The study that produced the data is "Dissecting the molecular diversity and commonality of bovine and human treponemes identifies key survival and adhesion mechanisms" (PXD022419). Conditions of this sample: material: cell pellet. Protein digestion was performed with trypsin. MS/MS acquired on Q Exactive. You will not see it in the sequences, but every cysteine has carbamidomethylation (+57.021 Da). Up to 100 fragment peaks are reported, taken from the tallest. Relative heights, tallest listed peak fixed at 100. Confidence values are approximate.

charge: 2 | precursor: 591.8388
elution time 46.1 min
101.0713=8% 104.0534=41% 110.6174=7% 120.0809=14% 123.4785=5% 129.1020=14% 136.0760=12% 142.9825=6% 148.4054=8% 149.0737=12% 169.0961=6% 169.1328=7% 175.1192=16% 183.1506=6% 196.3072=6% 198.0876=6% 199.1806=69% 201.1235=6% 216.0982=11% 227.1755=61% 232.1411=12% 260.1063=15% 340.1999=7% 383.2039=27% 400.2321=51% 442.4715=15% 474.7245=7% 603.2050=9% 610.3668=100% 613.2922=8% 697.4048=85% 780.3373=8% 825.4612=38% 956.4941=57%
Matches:
  ILMQSPLPAGR: 99%
Mods: none
Molecular formula: C52H91N15O14S
Mass error: +3.4 ppm
Bond coverage: 7 of 10
Residues the ladder does not order: P6-L7, P8-A9
Peak annotations: 101.0713 immonium Q; 104.0534 immonium M; 169.0961 internal-PA; 175.1192 y1; 198.0876 internal-QS-H2O; 199.1806 a2; 216.0982 internal-QS; 227.1755 b2; 232.1411 y2; 260.1063 internal-MQ; 383.2039 y4-NH3; 400.2321 y4; 610.3668 y6; 697.4048 y7; 825.4612 y8; 956.4941 y9